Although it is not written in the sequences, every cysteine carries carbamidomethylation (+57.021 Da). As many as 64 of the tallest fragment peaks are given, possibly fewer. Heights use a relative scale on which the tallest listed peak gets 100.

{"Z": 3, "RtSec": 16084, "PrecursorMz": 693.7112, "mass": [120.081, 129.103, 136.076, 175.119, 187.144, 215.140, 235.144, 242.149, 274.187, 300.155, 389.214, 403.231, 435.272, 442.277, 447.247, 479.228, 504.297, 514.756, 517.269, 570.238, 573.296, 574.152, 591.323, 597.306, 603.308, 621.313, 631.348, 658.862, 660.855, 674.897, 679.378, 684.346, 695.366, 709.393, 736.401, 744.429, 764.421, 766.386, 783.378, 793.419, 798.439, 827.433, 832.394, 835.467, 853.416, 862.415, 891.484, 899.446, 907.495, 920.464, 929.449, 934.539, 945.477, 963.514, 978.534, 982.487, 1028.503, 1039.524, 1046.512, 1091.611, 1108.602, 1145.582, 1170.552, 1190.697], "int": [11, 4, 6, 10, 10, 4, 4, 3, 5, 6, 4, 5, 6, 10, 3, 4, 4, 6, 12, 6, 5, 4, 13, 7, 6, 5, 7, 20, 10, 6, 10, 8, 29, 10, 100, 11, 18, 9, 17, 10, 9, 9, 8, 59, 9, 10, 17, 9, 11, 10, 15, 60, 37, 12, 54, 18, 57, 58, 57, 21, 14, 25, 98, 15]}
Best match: VYGGKPDDITVVVGYIIDR
Estimated confidence: secure, 99%
Modifications: none | Elemental formula: C95H151N23O29 | Calculated mass: 2078.1048 Da | Explained intensity: 42% | Cleavages seen: 9 of 18 | Species: Toxoplasma gondii | Precursor neutral mass: 2078.112 Da | Stretches of unproven order: V1-D8, Y15-I16, I17-D18
Peak identities: 175.119 (y1), 403.231 (y3), 679.378 (y5), 736.401 (y6), 835.467 (y7), 934.539 (y8), 832.394 (b8), 945.477 (b9), 1046.512 (b10), 1145.582 (b11), 573.296 (b11²⁺), 1028.503 (b10-H2O), 514.756 (b10-H2O²⁺), 235.144 (a2), 187.144 (internal-IT-CO), 215.140 (internal-IT), 136.076 (immonium Y)

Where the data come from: The study's record names Homo sapiens and Toxoplasma gondii RH. Conditions of this sample: strain: RH AP2XII-1 mAID / AP2XI-2 mAID; material: infected human foreskin fibroblast cells; genotype: AP2XII-1 and AP2XI-2 conditional double knockdown (auxin-inducible degron); treatment: indole-3-acetic acid (AP2 depletion); time: 48 h; medium: DMEM with 10% fetal bovine serum. The protease here was trypsin. These spectra were measured on Q Exactive HF.